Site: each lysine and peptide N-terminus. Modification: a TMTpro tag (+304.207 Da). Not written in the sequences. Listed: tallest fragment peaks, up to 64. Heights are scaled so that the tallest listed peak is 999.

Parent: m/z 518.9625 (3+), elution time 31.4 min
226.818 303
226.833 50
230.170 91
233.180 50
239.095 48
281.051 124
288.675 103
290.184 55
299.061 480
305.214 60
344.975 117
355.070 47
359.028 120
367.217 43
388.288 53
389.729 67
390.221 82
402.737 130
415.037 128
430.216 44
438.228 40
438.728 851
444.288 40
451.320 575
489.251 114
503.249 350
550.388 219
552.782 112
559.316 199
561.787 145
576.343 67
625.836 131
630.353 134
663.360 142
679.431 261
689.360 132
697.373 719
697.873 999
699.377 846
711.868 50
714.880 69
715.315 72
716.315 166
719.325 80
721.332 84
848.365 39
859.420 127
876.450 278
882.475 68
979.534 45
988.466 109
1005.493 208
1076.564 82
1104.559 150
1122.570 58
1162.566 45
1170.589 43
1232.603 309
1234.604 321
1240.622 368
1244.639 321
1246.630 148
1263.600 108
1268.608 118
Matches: {"RDANDEVK": "almost certain"}
Modified residues: only the fixed ones; Intensity explained: 34%; Bonds covered: 4 of 7; Protein match: Ribosome-recycling factor (frr, P61302); Location: 134-141; Taxon: Bdellovibrio bacteriovorus; Observed mass: 1553.866 Da; Residues whose order the peaks leave open: R1-D2, A3-D5
Annotated peaks:
438.728: b5^2
451.320: y1
503.249: b6^2
876.450: b5
679.431: y3
550.388: y2
1005.493: b6
559.316: b2-NH3
1104.559: b7
630.353: b3-NH3
859.420: b5-NH3
552.782: b7^2
988.466: b6-NH3
288.675: b2^2
1076.564: a7
576.343: b2
305.214: tag ion
979.534: y6
430.216: b5-NH3^2

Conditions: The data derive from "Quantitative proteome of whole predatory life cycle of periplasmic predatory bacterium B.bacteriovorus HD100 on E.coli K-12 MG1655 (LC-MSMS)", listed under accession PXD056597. The sample was sourced from Bdellovibrio bacteriovorus HD100. The sample was digested using trypsin. The experiment used Orbitrap Fusion Lumos as its mass spectrometer.